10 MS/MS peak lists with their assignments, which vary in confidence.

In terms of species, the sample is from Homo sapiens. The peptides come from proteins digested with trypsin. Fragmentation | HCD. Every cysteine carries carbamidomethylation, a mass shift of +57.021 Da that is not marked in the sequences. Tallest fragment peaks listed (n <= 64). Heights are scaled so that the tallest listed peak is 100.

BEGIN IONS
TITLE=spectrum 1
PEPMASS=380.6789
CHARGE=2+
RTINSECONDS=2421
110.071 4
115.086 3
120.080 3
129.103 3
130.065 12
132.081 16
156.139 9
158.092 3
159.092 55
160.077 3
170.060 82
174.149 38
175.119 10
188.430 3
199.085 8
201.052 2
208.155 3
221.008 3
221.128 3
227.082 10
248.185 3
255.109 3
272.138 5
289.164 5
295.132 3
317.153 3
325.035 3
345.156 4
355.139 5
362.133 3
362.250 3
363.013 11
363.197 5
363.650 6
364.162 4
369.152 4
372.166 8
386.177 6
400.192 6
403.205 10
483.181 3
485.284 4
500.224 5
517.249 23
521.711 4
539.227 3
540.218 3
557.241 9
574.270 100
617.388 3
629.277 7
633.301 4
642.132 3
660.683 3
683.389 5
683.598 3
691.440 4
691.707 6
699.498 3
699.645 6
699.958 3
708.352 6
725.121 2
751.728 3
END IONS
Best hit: WGNNNR
Reliability: secure, 99%
Mods: none | Formula: C31H45N13O10 | Precursor mass error: +2.6 ppm | Bonds covered: 5 of 5 | Species: Homo sapiens
Peak annotations: 158.092 is y1-NH3 | 159.092 is imm(W) | 175.119 is y1 | 272.138 is y2-NH3 | 289.164 is y2 | 372.166 is precursor-NH3²⁺ | 386.177 is y3-NH3 | 403.205 is y3 | 500.224 is y4-NH3 | 517.249 is y4 | 557.241 is y5-NH3 | 574.270 is y5

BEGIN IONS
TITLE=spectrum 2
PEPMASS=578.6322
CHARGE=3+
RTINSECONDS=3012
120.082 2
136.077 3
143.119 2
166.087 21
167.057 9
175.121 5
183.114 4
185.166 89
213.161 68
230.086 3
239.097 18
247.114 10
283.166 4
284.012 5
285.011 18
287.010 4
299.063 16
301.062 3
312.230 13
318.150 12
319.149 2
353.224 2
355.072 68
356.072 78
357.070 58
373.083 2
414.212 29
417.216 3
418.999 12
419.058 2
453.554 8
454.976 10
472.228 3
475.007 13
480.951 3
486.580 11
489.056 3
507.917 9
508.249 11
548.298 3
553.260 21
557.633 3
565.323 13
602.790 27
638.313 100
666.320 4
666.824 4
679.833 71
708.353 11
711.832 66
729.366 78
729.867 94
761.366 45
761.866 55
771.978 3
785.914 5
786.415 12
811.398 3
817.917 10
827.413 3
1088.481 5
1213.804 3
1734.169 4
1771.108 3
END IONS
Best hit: VLVM[+15.9949]AVYDFDRFSR
Reliability: secure, 99%
Mods: oxidation on M4 | Formula: C79H120N20O22S | Precursor mass error: +8.1 ppm | Bonds covered: 8 of 13 | Species: Homo sapiens
Peak annotations: 120.082 is imm(F) | 136.077 is imm(Y) | 175.121 is y1 | 185.166 is a2 | 213.161 is b2 | 283.166 is y4²⁺ | 312.230 is b3 | 318.150 is internal-VM[+15.9949]A | 414.212 is y6²⁺ | 417.216 is internal-VM[+15.9949]AV | 548.298 is y4-NH3 | 553.260 is y8²⁺ | 565.323 is y4 | 602.790 is y9²⁺ | 638.313 is y10²⁺ | 679.833 is y11-CH4SO²⁺ | 711.832 is y11²⁺ | 729.366 is y12-CH4SO²⁺ | 729.867 is y12-CH4SO²⁺ M+1 | 761.366 is y12²⁺ | 761.866 is y12²⁺ M+1 | 827.413 is y6 | 1088.481 is y8-NH3

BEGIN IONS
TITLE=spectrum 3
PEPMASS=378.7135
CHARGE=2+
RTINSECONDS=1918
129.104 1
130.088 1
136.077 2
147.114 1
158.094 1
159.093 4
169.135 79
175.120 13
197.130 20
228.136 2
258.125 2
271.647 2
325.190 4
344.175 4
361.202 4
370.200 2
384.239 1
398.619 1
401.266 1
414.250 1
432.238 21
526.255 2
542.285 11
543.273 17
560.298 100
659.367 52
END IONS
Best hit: PVQAWR
Reliability: secure, 99%
Mods: none | Formula: C35H53N11O8 | Precursor mass error: +6.1 ppm | Bonds covered: 5 of 5 | Species: Homo sapiens
Peak annotations: 158.094 is y1-NH3 | 159.093 is imm(W) | 169.135 is a2 | 175.120 is y1 | 197.130 is b2 | 228.136 is internal-VQ | 258.125 is internal-AW | 325.190 is b3 | 344.175 is y2-NH3 | 361.202 is y2 | 370.200 is precursor-NH3²⁺ | 432.238 is y3 | 542.285 is y4-H2O | 543.273 is y4-NH3 | 560.298 is y4 | 659.367 is y5

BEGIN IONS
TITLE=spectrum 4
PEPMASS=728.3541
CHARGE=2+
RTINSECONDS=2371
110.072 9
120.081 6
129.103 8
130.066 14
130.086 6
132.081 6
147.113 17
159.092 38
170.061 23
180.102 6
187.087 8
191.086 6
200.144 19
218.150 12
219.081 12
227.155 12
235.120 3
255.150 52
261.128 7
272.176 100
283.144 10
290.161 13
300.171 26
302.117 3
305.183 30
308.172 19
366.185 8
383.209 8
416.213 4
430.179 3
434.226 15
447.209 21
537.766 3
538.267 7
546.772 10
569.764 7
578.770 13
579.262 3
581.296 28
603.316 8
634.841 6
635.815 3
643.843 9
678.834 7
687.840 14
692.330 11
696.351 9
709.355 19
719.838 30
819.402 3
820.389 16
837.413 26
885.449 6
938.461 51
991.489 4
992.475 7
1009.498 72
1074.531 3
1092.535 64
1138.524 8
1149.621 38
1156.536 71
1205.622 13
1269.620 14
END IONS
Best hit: WLM[+15.9949]ATQQFESAK
Reliability: secure, 99%
Mods: oxidation on M3 | Formula: C65H98N16O20S | Precursor mass error: +5.0 ppm | Bonds covered: 11 of 11 | Species: Homo sapiens
Peak annotations: 120.081 is imm(F) | 129.103 is y1-H2O | 130.086 is y1-NH3 | 147.113 is y1 | 159.092 is imm(W) | 191.086 is internal-M[+15.9949]A-CO | 218.150 is y2 | 219.081 is internal-M[+15.9949]A | 261.128 is internal-LM[+15.9949] | 272.176 is a2 | 300.171 is b2 | 305.183 is y3 | 383.209 is b3-CH4SO | 416.213 is y4-H2O | 434.226 is y4 | 447.209 is b3 | 546.772 is y10-CH4SO²⁺ | 569.764 is y10-H2O²⁺ | 578.770 is y10²⁺ | 581.296 is y5 | 692.330 is y6-NH3 | 696.351 is precursor-CH4SO²⁺ | 709.355 is y6 | 719.838 is precursor-NH3²⁺ | 819.402 is y7-H2O | 820.389 is y7-NH3 | 837.413 is y7 | 938.461 is y8 | 991.489 is y9-H2O | 992.475 is y9-NH3 | 1009.498 is y9 | 1092.535 is y10-CH4SO | 1138.524 is y10-H2O | 1156.536 is y10 | 1205.622 is y11-CH4SO | 1269.620 is y11

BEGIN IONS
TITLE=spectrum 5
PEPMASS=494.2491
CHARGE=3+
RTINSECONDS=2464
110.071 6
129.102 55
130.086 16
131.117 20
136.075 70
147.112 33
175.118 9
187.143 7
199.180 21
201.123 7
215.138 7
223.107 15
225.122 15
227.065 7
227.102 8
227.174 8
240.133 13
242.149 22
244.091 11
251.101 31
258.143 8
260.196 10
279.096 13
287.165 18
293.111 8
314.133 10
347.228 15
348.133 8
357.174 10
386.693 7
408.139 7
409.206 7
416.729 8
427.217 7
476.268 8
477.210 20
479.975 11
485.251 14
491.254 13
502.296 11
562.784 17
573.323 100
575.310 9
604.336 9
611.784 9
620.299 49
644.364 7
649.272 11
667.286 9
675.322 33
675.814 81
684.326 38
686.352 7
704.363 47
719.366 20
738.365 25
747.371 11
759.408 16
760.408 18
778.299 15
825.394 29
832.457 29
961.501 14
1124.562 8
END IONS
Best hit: IQDYEKMPESIK
Reliability: secure, 99%
Mods: none | Formula: C65H105N15O22S | Precursor mass error: -1.7 ppm | Bonds covered: 11 of 11 | Species: Homo sapiens
Peak annotations: 129.102 is y1-H2O | 130.086 is y1-NH3 | 136.075 is imm(Y) | 147.112 is y1 | 201.123 is internal-SI | 225.122 is b2-NH3 | 227.102 is internal-PE | 240.133 is internal-EK-H2O | 242.149 is b2 | 244.091 is internal-QD | 251.101 is internal-DY-CO | 258.143 is internal-EK | 260.196 is y2 | 279.096 is internal-DY | 287.165 is y5²⁺ | 293.111 is internal-YE | 314.133 is internal-PES | 347.228 is y3 | 357.174 is b3 | 408.139 is internal-DYE | 416.729 is y7²⁺ | 427.217 is internal-PESI | 476.268 is y4 | 562.784 is y9²⁺ | 573.323 is y5 | 611.784 is y10-NH3²⁺ | 620.299 is y10²⁺ | 675.322 is y11-H2O²⁺ | 675.814 is y11-NH3²⁺ | 684.326 is y11²⁺ | 686.352 is y6-H2O | 704.363 is y6 | 832.457 is y7 | 961.501 is y8 | 1124.562 is y9

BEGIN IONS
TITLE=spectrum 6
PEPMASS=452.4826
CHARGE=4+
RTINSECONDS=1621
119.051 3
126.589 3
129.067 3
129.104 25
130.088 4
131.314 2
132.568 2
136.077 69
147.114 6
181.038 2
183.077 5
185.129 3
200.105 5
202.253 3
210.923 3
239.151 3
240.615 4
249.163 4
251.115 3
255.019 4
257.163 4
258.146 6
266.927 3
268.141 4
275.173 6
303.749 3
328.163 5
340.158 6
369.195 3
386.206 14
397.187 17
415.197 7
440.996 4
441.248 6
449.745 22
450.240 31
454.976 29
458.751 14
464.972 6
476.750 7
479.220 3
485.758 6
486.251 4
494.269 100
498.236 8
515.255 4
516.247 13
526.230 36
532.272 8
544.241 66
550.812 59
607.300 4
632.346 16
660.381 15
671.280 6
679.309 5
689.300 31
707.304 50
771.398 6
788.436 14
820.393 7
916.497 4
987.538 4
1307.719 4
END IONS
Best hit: EREEYLAQQKQEQK
Reliability: secure, 99%
Mods: none | Formula: C76H123N23O28 | Precursor mass error: +5.8 ppm | Bonds covered: 10 of 13 | Species: Homo sapiens
Peak annotations: 129.104 is y1-H2O | 130.088 is y1-NH3 | 136.077 is imm(Y) | 147.114 is y1 | 185.129 is internal-LA | 200.105 is internal-AQ | 257.163 is y2-H2O | 258.146 is y2-NH3 | 268.141 is b2-H2O | 275.173 is y2 | 328.163 is internal-AQQ | 386.206 is y3-H2O | 397.187 is b3-H2O | 415.197 is b3 | 441.248 is internal-LAQQ | 449.745 is y7-H2O²⁺ | 450.240 is y7-NH3²⁺ | 458.751 is y7²⁺ | 485.758 is y8-NH3²⁺ | 494.269 is y8²⁺ | 515.255 is y4-NH3 | 516.247 is a4 | 526.230 is b4-H2O | 532.272 is y4 | 544.241 is b4 | 550.812 is y9²⁺ | 632.346 is y10²⁺ | 660.381 is y5 | 679.309 is a5 | 689.300 is b5-H2O | 707.304 is b5 | 771.398 is y6-NH3 | 788.436 is y6 | 820.393 is b6 | 916.497 is y7 | 987.538 is y8

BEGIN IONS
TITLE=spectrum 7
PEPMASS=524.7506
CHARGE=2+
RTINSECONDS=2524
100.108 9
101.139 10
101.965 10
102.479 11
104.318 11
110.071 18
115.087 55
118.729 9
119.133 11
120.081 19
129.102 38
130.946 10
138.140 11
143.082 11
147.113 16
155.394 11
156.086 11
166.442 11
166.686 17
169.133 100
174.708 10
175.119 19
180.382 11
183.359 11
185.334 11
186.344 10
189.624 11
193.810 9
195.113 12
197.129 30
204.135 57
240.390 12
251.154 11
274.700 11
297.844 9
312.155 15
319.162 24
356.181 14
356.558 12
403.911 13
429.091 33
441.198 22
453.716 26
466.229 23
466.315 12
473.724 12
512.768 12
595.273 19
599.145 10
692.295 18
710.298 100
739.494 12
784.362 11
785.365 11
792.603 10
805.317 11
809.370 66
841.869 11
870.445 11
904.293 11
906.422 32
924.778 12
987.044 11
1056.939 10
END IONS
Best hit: [+43.0058]-VPVDEFDGK
Reliability: secure, 99%
Mods: carbamylation on the N-terminus | Formula: C46H69N11O17 | Precursor mass error: -0.6 ppm | Bonds covered: 8 of 8 | Species: Homo sapiens
Peak annotations: 115.087 is a1 | 120.081 is imm(F) | 129.102 is y1-H2O | 143.082 is b1 | 147.113 is y1 | 204.135 is y2 | 312.155 is internal-PVD | 319.162 is y3 | 441.198 is internal-PVDE | 453.716 is y8²⁺ | 466.229 is y4 | 595.273 is y5 | 692.295 is y6-H2O | 710.298 is y6 | 809.370 is y7 | 906.422 is y8

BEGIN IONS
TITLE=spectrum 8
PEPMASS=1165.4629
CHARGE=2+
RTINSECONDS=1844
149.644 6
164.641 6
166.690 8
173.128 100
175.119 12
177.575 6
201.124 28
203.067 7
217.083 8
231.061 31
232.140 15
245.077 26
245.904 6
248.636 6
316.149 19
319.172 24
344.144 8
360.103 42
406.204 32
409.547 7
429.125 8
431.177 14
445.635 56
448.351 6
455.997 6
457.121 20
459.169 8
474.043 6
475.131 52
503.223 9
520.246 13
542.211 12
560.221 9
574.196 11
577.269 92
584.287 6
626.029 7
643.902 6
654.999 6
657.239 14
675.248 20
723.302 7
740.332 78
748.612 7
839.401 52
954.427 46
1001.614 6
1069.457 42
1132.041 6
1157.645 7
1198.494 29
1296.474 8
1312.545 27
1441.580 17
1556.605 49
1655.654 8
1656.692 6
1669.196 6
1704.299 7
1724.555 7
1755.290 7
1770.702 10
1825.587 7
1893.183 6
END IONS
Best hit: SIDDEDVDENEDDVYGNSSGR
Reliability: secure, 99%
Mods: none | Formula: C91H136N26O46 | Precursor mass error: +0.4 ppm | Bonds covered: 19 of 20
Peak annotations: 173.128 is a2 | 175.119 is y1 | 201.124 is b2 | 203.067 is internal-DD-CO | 217.083 is internal-DE-CO | 231.061 is internal-DD | 232.140 is y2 | 245.077 is internal-DE | 316.149 is b3 | 319.172 is y3 | 344.144 is internal-IDD | 360.103 is internal-DDE | 406.204 is y4 | 431.177 is b4 | 459.169 is internal-DEDV | 475.131 is internal-DDED | 503.223 is y5-NH3 | 520.246 is y5 | 542.211 is b5-H2O | 560.221 is b5 | 577.269 is y6 | 657.239 is b6-H2O | 675.248 is b6 | 723.302 is y7-NH3 | 740.332 is y7 | 839.401 is y8 | 954.427 is y9 | 1069.457 is y10 | 1198.494 is y11 | 1312.545 is y12 | 1441.580 is y13 | 1556.605 is y14 | 1770.702 is y16

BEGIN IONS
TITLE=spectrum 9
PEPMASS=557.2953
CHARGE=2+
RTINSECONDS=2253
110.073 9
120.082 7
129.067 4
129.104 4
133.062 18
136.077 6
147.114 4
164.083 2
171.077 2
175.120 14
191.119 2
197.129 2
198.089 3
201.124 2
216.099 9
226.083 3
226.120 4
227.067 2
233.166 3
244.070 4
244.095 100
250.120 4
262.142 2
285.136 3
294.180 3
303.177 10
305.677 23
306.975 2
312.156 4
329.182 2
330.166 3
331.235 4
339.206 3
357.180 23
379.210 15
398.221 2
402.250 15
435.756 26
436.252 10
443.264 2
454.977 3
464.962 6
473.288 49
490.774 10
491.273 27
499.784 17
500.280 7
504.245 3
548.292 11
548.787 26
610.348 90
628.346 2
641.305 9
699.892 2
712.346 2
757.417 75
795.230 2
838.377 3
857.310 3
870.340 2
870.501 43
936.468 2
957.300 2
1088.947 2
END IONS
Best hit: N[+0.9840]QLFHAVQR
Reliability: probable, 90%
Could also be: NQ[+0.9840]LFHAVQR [outside chance, 10%]
Mods: deamidation on N1 | Formula: C49H76N16O14 | Precursor mass error: +3.0 ppm | Bonds covered: 8 of 8 | Species: Homo sapiens
Peak annotations (top candidate): 110.073 is imm(H) | 120.082 is imm(F) | 175.120 is y1 | 216.099 is a2 | 226.083 is b2-H2O | 227.067 is b2-NH3 | 244.095 is b2 | 285.136 is internal-FH | 303.177 is y2 | 305.677 is y5²⁺ | 312.156 is b5-H2O²⁺ | 329.182 is a3 | 357.180 is b3 | 379.210 is y6²⁺ | 398.221 is internal-LFH | 402.250 is y3 | 435.756 is y7²⁺ | 473.288 is y4 | 491.273 is y8-NH3²⁺ | 499.784 is y8²⁺ | 504.245 is b4 | 548.292 is precursor-H2O²⁺ | 548.787 is precursor-NH3²⁺ | 610.348 is y5 | 641.305 is b5 | 712.346 is b6 | 757.417 is y6 | 870.501 is y7

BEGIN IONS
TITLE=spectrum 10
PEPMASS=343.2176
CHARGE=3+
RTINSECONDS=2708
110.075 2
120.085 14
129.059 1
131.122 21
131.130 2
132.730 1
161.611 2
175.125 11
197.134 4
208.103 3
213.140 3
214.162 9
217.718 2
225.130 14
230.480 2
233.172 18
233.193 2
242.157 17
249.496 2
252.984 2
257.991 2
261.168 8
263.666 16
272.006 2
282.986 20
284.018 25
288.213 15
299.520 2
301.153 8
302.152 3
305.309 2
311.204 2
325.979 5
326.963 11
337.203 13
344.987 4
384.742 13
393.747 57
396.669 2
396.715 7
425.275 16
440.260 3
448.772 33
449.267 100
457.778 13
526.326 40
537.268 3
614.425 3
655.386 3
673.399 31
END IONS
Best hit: LKLFTHLR
Reliability: uncertain, 40%
Peak annotations: 225.130 is y5³⁺ | 448.772 is y7-H2O²⁺ | 449.267 is y7-NH3²⁺ | 457.778 is y7²⁺